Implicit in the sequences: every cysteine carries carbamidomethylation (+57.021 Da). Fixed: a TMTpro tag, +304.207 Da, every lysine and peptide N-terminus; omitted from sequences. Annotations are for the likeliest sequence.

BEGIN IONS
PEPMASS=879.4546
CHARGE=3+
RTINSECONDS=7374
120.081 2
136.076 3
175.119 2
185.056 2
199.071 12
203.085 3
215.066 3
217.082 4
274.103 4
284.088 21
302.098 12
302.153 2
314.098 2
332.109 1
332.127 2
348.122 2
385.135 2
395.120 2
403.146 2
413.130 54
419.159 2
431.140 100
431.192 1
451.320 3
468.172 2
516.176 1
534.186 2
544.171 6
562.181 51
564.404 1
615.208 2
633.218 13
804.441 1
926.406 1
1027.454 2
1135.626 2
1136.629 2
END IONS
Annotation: imm(F) = 120.081; imm(Y) = 136.076; y1+ = 451.320; y2+ = 564.404; b5+ = 926.406; b6+ = 1027.454
Putative peptide: EFDDDTYDNDIALLQLK (good, 90%)
Mods: only the fixed ones | Error: -3.6 ppm | Backbone bonds with an ion: 4 of 16 | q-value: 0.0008 | Precursor neutral mass: 2635.342 Da | Residues whose order the peaks leave open: E1-D5, Y7-Q15

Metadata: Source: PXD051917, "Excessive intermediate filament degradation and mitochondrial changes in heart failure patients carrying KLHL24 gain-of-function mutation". The biological material was derived from Homo sapiens. Proteins were digested with trypsin. Spectra from Orbitrap Exploris 480, fragmentation method HCD.